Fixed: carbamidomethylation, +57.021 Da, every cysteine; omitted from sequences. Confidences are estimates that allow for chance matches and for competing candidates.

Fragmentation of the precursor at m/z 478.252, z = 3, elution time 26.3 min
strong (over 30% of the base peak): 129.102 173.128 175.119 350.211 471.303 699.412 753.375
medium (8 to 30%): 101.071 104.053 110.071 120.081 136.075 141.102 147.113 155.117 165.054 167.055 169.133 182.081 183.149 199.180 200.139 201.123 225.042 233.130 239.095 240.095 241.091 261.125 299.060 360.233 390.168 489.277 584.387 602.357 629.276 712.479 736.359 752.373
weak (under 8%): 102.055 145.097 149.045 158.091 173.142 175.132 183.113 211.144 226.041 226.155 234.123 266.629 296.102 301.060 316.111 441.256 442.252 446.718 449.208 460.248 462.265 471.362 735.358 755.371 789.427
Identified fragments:
  175.119 y1
  360.233 y3
  489.277 y4
  602.357 y5
  699.412 y6
  350.211 y6 2+
  261.125 b2
  390.168 b3
  158.091 y1-NH3
  233.130 a2
  102.055 E immonium
  104.053 M immonium
Potential peptides:
1. M(+15.99)IESTGVPIEGKR | 99%
Molecular formula: C60H105N17O21S
Theoretical neutral mass: 1431.7392 Da
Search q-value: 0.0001
Organism: Nitrospira moscoviensis
Observed mass: 1431.734 Da

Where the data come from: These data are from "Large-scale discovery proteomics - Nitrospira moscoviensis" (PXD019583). The sample is from Nitrospira moscoviensis. Soluble proteins: bead/sonication lysis, TCA precipitation, urea, DTT/IAM, trypsin, high pH RP fractionation (8 fractions). Membranes: French press, ultracentrifugation, DDM solubilisation, LysC/trypsin/chymotrypsin digests, Oasis HLB. Nano-LC DDA on Q Exactive Plus, duplicate injections. The sample: run type: fraction series; strain: M-1; genome: NZ_CP011801.1; material: cells; medium: NOB mineral salts medium with nitrite; setting: membrane bioreactor, steady state; extract: soluble protein fraction, high pH reversed-phase fractionated; fraction: high pH fraction 4. Enzyme used for proteolysis: trypsin.